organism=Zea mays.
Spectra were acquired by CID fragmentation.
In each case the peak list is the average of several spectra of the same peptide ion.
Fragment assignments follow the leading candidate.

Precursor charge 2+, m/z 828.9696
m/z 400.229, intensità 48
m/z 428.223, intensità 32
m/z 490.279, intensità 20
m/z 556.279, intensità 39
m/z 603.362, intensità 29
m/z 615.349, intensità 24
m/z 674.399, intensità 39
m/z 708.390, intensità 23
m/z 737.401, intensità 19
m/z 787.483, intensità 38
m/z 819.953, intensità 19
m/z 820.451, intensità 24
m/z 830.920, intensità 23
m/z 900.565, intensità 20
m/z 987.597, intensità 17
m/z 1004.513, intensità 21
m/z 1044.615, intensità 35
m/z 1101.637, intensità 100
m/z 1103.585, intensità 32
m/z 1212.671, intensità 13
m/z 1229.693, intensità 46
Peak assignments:
- 490.279: y4
- 603.362: y5 +L
- 674.399: y6 +A
- 787.483: y7 +L
- 900.565: y8 +I
- 987.597: y9 +S
- 1044.615: y10 +G
- 1101.637: y11 +G
- 1229.693: y12 +Q
- 615.349: y12^2
- 708.390: y13^2 +W
- 428.223: b4
- 556.279: b5 +Q
- 1212.671: y12-NH3
- 400.229: a4
- 819.953: precursor-H2O^2
- 820.451: precursor-NH3^2
Match: AIGWQGGSILALETLK, 99%
Formula: C76H125N19O22
Matched intensity: 86%
Bonds covered: 10 of 15
Order not shown by the fragments: A1-G3, E13-K16